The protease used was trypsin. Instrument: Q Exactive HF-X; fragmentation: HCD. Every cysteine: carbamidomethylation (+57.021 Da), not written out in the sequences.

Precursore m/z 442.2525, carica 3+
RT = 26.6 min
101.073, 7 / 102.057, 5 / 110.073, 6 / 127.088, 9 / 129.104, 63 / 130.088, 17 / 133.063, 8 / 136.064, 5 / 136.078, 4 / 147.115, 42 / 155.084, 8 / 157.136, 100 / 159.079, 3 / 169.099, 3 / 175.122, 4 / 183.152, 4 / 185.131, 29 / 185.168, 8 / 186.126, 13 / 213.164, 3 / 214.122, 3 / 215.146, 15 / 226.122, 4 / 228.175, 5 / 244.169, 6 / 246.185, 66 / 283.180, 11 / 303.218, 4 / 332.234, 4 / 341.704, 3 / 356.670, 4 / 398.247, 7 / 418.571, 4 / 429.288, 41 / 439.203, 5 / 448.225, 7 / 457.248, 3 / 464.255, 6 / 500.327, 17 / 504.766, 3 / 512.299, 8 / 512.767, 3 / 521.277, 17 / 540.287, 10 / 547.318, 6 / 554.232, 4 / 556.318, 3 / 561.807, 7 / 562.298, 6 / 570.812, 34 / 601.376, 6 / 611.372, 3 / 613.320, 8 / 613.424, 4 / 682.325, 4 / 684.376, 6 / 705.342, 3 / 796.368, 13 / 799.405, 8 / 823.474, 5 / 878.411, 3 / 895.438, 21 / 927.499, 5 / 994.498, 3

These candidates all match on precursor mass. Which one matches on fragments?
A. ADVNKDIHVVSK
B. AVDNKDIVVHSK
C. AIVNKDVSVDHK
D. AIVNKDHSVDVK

Answer: D, AIVNKDHSVDVK. Matched ions (b and y): 1 for A, 1 for B, 9 for C and 12 for D.

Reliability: 99%
Ion assignments: 147.115 (y1), 246.185 (y2), 547.318 (y5), 684.376 (y6), 799.405 (y7), 927.499 (y8), 464.255 (y8^2+), 521.277 (y9^2+), 570.812 (y10^2+), 418.571 (y11^3+), 185.131 (b2), 398.247 (b4), 540.287 (b10^2+), 129.104 (y1-H2O), 130.088 (y1-NH3), 228.175 (y2-H2O), 512.767 (y9-NH3^2+), 561.807 (y10-H2O^2+), 562.298 (y10-NH3^2+), 157.136 (a2), 185.168 (IV-CO internal), 186.126 (VN-CO internal), 213.164 (IV internal), 214.122 (VN internal), 439.203 (DHSV internal), 457.248 (VNKD internal), 110.073 (imm. H)